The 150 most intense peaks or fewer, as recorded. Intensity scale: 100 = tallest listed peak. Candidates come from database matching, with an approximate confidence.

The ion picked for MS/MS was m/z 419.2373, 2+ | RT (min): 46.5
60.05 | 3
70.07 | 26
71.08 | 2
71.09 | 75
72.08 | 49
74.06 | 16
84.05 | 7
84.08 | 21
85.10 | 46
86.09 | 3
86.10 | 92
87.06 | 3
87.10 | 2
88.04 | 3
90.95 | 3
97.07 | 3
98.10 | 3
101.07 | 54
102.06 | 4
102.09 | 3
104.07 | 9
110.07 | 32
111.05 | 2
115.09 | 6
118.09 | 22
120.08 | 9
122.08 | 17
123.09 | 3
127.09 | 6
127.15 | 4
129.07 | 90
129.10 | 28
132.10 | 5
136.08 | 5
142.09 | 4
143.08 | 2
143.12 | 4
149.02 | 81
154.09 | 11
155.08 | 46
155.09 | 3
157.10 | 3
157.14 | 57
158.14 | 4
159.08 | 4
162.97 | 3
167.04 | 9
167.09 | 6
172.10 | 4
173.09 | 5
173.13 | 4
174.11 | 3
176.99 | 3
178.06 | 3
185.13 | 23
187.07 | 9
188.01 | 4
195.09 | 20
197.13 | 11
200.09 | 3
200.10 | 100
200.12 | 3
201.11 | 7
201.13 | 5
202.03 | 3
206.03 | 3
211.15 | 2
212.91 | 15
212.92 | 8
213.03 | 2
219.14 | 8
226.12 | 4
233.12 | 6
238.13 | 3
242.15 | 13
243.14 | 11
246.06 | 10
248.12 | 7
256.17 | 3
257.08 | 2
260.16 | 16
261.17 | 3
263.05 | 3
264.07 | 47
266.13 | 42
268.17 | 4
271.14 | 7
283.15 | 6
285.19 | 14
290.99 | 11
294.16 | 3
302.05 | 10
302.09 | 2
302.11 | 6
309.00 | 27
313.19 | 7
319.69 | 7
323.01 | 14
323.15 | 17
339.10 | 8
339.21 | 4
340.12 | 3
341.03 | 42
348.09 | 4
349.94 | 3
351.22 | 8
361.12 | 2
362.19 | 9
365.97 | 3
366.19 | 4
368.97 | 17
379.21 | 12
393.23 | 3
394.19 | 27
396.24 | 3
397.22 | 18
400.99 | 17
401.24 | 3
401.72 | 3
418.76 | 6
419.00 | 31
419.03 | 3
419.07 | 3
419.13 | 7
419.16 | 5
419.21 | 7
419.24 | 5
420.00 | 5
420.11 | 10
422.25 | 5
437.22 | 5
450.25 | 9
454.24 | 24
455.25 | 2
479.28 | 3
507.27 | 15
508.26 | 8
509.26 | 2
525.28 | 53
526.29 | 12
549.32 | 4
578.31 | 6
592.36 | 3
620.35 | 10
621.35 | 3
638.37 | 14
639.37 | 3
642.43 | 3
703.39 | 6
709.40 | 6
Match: GAALAGHQL (99%)
PTMs: none | Formula: C36H60N12O11 | Monoisotopic mass: 836.4505 Da | Precursor error: +11.4 ppm | Backbone bonds with an ion: 7 of 8 | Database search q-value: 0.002 | Precursor neutral mass: 836.460 Da | Residues the ladder does not order: G1-A2
Assignments: {"84.05": "Q-NH3 immonium", "86.10": "L/I immonium", "87.10": "L/I immonium isotope", "101.07": "a2", "110.07": "H immonium", "129.07": "b2", "132.10": "y1", "200.10": "b3", "201.11": "b3 isotope", "242.15": "y2-H2O", "243.14": "y2-NH3", "256.17": "int. AAL", "260.16": "y2", "261.17": "y2 isotope", "266.13": "int. AGH", "285.19": "a4", "313.19": "b4", "319.69": "y6²⁺", "323.15": "int. GHQ", "379.21": "y3-H2O", "394.19": "int. AGHQ", "397.22": "y3", "437.22": "y4-NH3", "454.24": "y4", "455.25": "y4 isotope", "508.26": "y5-NH3", "509.26": "y5-NH3 isotope", "525.28": "y5", "526.29": "y5 isotope", "578.31": "b7", "621.35": "y6-NH3", "638.37": "y6", "639.37": "y6 isotope", "709.40": "y7"}

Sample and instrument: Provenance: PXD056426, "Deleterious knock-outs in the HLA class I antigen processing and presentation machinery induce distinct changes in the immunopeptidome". Derived from Homo sapiens. Conditions of this sample: strain: HAP1; material: cultured cells; extract: HLA class I immunopeptides (W6/32 immunoprecipitation). The peptides went into the measurement without being digested by a protease. Tandem mass spectra were obtained on Q Exactive HF by means of HCD fragmentation.